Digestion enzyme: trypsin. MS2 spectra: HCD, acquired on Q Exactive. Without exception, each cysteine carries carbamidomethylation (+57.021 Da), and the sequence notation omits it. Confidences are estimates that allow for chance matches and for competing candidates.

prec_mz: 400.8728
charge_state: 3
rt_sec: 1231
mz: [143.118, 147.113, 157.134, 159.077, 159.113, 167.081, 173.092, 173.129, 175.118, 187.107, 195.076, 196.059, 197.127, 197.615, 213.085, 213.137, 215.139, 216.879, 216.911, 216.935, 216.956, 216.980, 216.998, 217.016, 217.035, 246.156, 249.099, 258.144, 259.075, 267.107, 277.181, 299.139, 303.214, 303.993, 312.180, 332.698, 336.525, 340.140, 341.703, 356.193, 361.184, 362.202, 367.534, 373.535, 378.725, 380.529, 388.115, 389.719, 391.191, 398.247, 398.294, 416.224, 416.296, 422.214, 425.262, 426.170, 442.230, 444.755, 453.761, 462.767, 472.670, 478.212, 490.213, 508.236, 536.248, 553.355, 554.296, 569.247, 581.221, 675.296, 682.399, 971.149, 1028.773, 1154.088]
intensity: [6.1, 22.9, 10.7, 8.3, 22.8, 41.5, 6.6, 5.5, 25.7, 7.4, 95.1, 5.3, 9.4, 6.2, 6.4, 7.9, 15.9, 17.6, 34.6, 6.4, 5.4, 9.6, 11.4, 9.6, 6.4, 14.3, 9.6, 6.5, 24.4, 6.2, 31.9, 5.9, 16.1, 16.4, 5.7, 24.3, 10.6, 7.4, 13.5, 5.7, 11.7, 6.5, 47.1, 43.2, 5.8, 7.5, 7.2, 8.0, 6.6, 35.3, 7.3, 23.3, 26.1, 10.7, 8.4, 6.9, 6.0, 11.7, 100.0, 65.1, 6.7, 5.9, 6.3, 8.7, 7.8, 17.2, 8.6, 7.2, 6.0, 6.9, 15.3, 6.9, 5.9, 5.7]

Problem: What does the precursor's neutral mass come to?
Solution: 1199.597 Da [(m/z − 1.00728) × 3].

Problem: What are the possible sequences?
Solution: EM(ox)ELEHIRK
Match probability: 0.99

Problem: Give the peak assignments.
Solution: 453.761 -> y7-H2O++ | 462.767 -> y7++ | 398.247 -> y6++ | 277.181 -> y4++ | 416.296 -> y3+ | 259.075 -> b2-H2O+ | 332.698 -> y5-H2O++ | 147.113 -> y1+ | 553.355 -> y4+ | 303.214 -> y2+ | 682.399 -> y5+ | 341.703 -> y5++ | 388.115 -> b3-H2O+ | 213.085 -> b2-CH4SO+

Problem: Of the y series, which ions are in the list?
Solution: y1, y2, y3, y4, y5, y6 and y7.

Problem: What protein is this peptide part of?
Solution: Golgin B1 (GOLGB1, A0AAA9SMB5), residues 1080 to 1088.